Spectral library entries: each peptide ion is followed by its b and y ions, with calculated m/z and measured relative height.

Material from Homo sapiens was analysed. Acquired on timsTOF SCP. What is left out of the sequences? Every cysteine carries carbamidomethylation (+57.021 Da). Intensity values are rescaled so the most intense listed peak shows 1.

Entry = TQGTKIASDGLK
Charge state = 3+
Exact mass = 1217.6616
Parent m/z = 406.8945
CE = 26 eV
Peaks
317.218 [1.00] <y3+>
388.183 [0.48] <b4+>
416.250 [0.92] <y8++>
432.245 [0.41] <y4+>
495.285 [0.26] <y10++>
516.278 [0.40] <b5+>
519.277 [0.65] <y5+>
590.314 [0.46] <y6+>
700.399 [0.56] <b7+>
703.398 [0.60] <y7+>
831.493 [0.38] <y8+>
//

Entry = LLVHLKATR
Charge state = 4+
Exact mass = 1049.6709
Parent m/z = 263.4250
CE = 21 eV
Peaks
276.167 [0.61] <y2+>
347.204 [0.57] <y3+>
363.224 [1.00] <y6++>
475.299 [0.26] <y4+>
588.383 [0.63] <y5+>
//

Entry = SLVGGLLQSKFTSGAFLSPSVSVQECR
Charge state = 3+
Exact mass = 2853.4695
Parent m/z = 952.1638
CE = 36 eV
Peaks
201.123 [0.53] <b2+>
300.192 [0.17] <b3+>
335.150 [0.35] <y2+>
414.235 [0.55] <b5+>
439.213 [0.71] <y7++>
464.192 [0.72] <y3+>
492.298 [0.52] <b10++>
527.319 [0.39] <b6+>
531.256 [1.00] <y9++>
574.772 [0.97] <y10++>
592.251 [0.68] <y4+>
616.356 [0.49] <b12++>
631.314 [0.60] <y11++>
640.403 [0.46] <b7+>
688.383 [0.45] <b14++>
691.319 [0.27] <y5+>
704.848 [0.91] <y12++>
723.901 [0.38] <b15++>
768.461 [0.33] <b8+>
778.351 [0.35] <y6+>
797.435 [0.48] <b16++>
853.977 [0.51] <b17++>
855.493 [0.55] <b9+>
877.420 [0.09] <y7+>
897.493 [0.43] <b18++>
964.452 [0.45] <y8+>
1061.504 [0.45] <y9+>
1148.536 [0.41] <y10+>
1260.671 [0.11] <b25++>
//